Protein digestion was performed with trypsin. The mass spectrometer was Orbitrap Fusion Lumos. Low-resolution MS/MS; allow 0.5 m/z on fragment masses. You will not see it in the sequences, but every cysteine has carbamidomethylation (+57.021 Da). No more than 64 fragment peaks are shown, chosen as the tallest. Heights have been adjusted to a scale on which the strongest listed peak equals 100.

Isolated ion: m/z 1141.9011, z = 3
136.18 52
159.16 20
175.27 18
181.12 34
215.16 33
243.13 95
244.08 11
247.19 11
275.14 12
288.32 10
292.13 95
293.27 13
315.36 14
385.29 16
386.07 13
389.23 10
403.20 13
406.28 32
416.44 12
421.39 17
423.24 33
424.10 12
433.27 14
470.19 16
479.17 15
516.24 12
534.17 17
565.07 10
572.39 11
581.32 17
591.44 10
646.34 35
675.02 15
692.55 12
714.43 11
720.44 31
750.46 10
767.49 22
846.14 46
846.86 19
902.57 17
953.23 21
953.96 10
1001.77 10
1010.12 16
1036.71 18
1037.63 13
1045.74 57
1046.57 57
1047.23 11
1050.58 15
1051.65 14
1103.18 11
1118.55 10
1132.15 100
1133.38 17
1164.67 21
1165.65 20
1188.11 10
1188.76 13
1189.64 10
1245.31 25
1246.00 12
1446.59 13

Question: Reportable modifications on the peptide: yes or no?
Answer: No, there is none to report.

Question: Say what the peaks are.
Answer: imm. Y at 136.18, imm. W at 159.16, y(1) at 175.27, a(2) at 215.16, b(2) at 243.13, b(3) at 406.28, y(5) at 581.32, b(5) at 720.44, y(7)-NH3 at 750.46, y(7) at 767.49, y(16) 2+ at 846.14, y(17) 2+ at 902.57, y(18) 2+ at 953.23, y(19) 2+ at 1010.12, y(20)-H2O 2+ at 1036.71, y(20) 2+ at 1045.74, y(10) at 1050.58, y(21) 2+ at 1103.18, y(11) at 1164.67, y(24) 2+ at 1245.31

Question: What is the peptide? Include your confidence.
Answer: LEYQWTNNIGDANTIGTRPDNGLLSVGVSYR
Match probability: 99%

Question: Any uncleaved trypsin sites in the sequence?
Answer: Count: 0.

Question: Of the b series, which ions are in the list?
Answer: b2, b3 and b5.